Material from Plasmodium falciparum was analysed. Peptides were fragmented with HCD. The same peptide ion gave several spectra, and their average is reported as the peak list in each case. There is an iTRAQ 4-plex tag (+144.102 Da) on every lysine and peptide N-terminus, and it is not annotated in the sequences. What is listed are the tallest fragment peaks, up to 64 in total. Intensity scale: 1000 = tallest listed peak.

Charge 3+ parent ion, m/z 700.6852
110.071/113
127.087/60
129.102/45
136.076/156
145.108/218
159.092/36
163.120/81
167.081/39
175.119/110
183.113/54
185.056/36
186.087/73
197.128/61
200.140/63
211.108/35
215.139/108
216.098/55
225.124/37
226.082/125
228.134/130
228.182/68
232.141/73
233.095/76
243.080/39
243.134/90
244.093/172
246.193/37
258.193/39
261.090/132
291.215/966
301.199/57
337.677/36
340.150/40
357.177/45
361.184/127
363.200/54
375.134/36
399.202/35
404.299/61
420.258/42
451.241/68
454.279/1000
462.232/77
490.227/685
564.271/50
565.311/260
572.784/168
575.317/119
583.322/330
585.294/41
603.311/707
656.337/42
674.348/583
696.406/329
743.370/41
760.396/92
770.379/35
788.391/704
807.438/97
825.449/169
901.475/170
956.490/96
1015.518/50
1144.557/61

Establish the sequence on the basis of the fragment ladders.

Taking the precursor at m/z 700.6852 with its charge of 3+, we get a neutral mass of 2099.034 Da.

The y series is read from the C-terminus and starts from water plus a proton (19.018):
y1 291.215: +272.197 = K(+144.10)
y2 454.279: +163.064 = Y
y3 583.322: +129.043 = E
y4 696.406: +113.084 = L/I
y5 825.449: +129.043 = E
y6 956.490: +131.041 = M
End of the y ladder to MH+: 1143.55 = a gap that this step does not resolve

The b ladder begins at 1.007 (a proton) and is read from the N-terminus:
b1 232.141: +231.134 = S with the terminal +144.10
b2 361.184: +129.043 = E
b3 490.227: +129.043 = E
b4 603.311: +113.084 = L/I
b5 674.348: +71.037 = A
b6 788.391: +114.043 = N
b7 901.475: +113.084 = L/I
b8 1015.518: +114.043 = N
b9 1144.557: +129.039 = E

Match: SEELANLNEMELEYK, calculated mass 2099.034 Da. The masses do not tell L from I, so that choice is not read from the ladders.

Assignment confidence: 99%
Explained peaks: [(454.279, "y2"), (291.215, "y1"), (603.311, "b4"), (788.391, "b6"), (490.227, "b3"), (674.348, "b5"), (583.322, "y3"), (696.406, "y4"), (565.311, "y3-H2O"), (145.108, "cleaved tag"), (244.093, "internal-NE"), (901.475, "b7"), (825.449, "y5"), (136.076, "Y immonium"), (261.090, "internal-EM"), (228.134, "internal-NL"), (361.184, "b2"), (226.082, "internal-NE-H2O"), (575.317, "a4"), (215.139, "internal-EL-CO"), (807.438, "y5-H2O"), (956.490, "y6"), (760.396, "a6"), (243.134, "internal-EL"), (462.232, "a3"), (233.095, "internal-EM-CO"), (186.087, "internal-AN"), (232.141, "b1"), (200.140, "internal-NL-CO"), (1144.557, "b9"), (216.098, "internal-NE-CO"), (1015.518, "b8"), (357.177, "internal-LNE"), (656.337, "b5-H2O"), (243.080, "internal-EM-H2O"), (225.124, "internal-EL-H2O"), (375.134, "internal-NEM"), (770.379, "b6-H2O")]